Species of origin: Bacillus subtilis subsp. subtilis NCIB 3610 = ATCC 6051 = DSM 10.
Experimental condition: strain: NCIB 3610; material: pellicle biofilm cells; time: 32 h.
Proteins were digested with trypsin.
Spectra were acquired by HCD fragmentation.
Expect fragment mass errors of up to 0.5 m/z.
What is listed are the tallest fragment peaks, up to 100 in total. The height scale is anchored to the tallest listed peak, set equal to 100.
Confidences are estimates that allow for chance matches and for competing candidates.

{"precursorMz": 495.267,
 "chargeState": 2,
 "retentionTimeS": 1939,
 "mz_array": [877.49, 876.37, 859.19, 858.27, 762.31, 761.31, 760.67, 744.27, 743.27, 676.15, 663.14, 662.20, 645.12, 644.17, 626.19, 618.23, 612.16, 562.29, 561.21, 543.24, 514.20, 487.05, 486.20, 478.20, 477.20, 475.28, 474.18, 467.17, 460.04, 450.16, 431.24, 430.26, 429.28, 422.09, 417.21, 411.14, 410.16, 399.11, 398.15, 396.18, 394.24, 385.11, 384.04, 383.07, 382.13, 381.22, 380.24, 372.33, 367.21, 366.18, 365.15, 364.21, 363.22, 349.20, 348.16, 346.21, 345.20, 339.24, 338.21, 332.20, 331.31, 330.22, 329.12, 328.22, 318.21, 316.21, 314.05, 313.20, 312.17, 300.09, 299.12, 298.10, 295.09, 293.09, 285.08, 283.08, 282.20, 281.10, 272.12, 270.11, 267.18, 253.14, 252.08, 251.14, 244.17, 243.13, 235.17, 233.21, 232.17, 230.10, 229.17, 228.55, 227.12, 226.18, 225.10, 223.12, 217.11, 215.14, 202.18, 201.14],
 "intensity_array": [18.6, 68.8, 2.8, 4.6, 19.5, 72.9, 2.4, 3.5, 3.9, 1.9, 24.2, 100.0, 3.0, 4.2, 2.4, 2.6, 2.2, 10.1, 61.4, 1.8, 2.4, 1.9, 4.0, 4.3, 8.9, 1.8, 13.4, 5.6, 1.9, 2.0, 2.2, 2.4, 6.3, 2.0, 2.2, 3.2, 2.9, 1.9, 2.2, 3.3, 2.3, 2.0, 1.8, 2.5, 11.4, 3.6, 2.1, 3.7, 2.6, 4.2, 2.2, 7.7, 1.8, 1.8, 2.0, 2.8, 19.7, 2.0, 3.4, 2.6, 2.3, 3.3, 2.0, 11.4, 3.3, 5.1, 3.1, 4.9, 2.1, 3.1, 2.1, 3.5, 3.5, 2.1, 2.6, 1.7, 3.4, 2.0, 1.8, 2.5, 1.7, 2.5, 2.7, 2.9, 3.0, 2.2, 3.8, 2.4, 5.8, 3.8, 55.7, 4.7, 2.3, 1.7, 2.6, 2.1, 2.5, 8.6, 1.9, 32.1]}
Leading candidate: IDVTSELGR
Posterior probability: 0.99
PTMs: none
Formula: C41H72N12O16
Theoretical neutral mass: 988.5189 Da
Intensity explained: 69%
Source protein: Alkaline phosphatase synthesis sensor protein PhoR (phoR, P23545)
Protein positions: 555-563
Measured neutral mass: 988.519 Da
Peaks accounted for: 662.20 is y6, 761.31 is y7, 876.37 is y8, 561.21 is y5, 229.17 is b2, 201.14 is a2, 663.14 is y6 isotope, 345.20 is y3, 762.31 is y7 isotope, 877.49 is y8 isotope, 474.18 is y4, 328.22 is b3, 562.29 is y5 isotope, 215.14 is y2-NH3, 429.28 is b4, 232.17 is y2, 411.14 is b4-H2O, 300.09 is a3, 430.26 is b4 isotope, 475.28 is y4 isotope